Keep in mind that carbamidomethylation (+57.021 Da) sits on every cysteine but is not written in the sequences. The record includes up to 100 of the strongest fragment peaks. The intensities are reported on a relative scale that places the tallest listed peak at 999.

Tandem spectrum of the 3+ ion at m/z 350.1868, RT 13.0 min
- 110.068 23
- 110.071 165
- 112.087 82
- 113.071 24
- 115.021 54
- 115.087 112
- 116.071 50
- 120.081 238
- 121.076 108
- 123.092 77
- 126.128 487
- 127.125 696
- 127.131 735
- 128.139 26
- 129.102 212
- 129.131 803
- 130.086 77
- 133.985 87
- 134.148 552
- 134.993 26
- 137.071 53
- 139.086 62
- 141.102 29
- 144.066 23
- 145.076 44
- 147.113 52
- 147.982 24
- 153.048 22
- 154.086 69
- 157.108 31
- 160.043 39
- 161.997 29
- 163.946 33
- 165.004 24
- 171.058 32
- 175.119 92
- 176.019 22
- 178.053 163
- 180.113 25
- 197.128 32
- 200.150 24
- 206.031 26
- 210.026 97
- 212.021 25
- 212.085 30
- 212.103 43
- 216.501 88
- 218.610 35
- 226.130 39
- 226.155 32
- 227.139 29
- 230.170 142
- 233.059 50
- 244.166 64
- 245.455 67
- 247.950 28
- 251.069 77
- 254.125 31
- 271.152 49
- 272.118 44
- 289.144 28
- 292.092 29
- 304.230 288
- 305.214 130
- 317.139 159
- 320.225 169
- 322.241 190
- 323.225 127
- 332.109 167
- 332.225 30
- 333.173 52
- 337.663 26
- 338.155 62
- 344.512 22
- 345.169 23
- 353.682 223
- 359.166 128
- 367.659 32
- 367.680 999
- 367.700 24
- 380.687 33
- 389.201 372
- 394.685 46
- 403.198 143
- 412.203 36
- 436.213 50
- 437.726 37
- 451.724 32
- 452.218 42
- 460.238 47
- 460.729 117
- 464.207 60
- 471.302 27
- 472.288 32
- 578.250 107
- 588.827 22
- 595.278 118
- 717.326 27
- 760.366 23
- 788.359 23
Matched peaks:
147.113	y1 +K
244.166	y2 +P
471.302	y4 +RA
317.139	b2 +RC
464.207	b3 +F
578.250	b4 +N
367.680	b5++ +R
403.198	b6++ +A
451.724	b7++ +P
129.102	y1-H2O
130.086	y1-NH3
226.155	y2-H2O
227.139	y2-NH3
717.326	b5-NH3
359.166	b5-NH3++
788.359	b6-NH3
394.685	b6-NH3++
289.144	a2
436.213	a3
344.512	parent-NH3+++
112.087	imm R-NH3
120.081	imm F
Call: RCFNRAPK
Est. probability: 99%
Molecular formula: C44H73N17O11S; Calculated mass: 1047.5396 Da; Error: -1.0 ppm

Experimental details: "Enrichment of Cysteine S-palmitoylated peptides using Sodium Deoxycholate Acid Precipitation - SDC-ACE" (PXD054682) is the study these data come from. The study covers Acyrthosiphon pisum and Mus musculus. Experimental condition: material: tissue membrane protein fraction (pooled TMT mix of six tissues); tmt channels: kidney, heart, brain, liver, brown adipose tissue, white adipose tissue (2 replicates each), tissue mixture; extract: SDC-ACE enriched de-palmitoylated peptides; method: TMTpro labelling, high pH RP fractionation, Orbitrap Exploris 480, HCD; fraction: high pH fraction 03. Proteins were subjected to digestion with trypsin. Spectra were acquired by HCD fragmentation.